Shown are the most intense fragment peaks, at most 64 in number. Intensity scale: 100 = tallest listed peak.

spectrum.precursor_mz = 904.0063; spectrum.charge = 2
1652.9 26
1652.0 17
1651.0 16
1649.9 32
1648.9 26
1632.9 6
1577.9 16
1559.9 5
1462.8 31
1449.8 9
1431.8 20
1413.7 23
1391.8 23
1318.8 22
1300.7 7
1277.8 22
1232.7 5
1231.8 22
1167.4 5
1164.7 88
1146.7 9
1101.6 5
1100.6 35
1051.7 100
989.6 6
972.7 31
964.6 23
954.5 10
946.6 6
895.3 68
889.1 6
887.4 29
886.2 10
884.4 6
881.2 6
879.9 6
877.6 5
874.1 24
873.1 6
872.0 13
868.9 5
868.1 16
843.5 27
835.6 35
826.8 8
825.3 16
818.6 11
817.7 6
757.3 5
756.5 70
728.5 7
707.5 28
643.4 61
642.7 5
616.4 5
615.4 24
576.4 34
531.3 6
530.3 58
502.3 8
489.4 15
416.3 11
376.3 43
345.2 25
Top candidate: [TMT6plex]-DANILSEQMSLK[TMT6plex]
Conf.: firm, 99%
Modifications: a TMT 6/10/11-plex tag on the N-terminus and a TMT 6/10/11-plex tag on K12
Calculated monoisotopic mass: 1805.9963 Da
Precursor mass error: +1.0 ppm
Matched intensity: 76%
Backbone bonds with an ion: 11 of 11
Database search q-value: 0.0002
Source protein: Calmodulin-regulated spectrin-associated protein 1 (CAMSAP1, Q5T5Y3)
Explained peaks: y1 at 376.3 | y2 at 489.4 | y3 at 576.4 | y4 at 707.5 | y5 at 835.6 | y6 at 964.6 | y7 at 1051.7 | y8 at 1164.7 | y9 at 1277.8 | y10 at 1391.8 | y11 at 1462.8 | b1 at 345.2 | b2 at 416.3 | b3 at 530.3 | b4 at 643.4 | b5 at 756.5 | b6 at 843.5 | b7 at 972.7 | b8 at 1100.6 | b9 at 1231.8 | b10 at 1318.8 | b11 at 1431.8 | y5-18 at 817.7 | y5-17 at 818.6 | y6-18 at 946.6 | y8-18 at 1146.7 | b7-18 at 954.5 | b10-18 at 1300.7 | b11-18 at 1413.7 | a3 at 502.3 | a4 at 615.4 | a5 at 728.5 | parent-18^2 at 895.3 | b3 isotope at 531.3 | b5 isotope at 757.3 | b8 isotope at 1101.6 | b9 isotope at 1232.7

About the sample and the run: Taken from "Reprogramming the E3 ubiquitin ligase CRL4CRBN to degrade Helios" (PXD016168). The sample under study is from Homo sapiens. Experimental condition: run type: fraction series; strain: Jurkat; material: cells; health: T-cell acute lymphoblastic leukemia cell line; time: 4 hours; tmt channels: vehicle (DMSO) x3, ALV1 1 µM, ALV2 1 µM; fraction: 24. Cleavage enzyme: trypsin. Fragment spectra were generated by CID and measured on Orbitrap Fusion Lumos. Fragment tolerance: 0.5 m/z.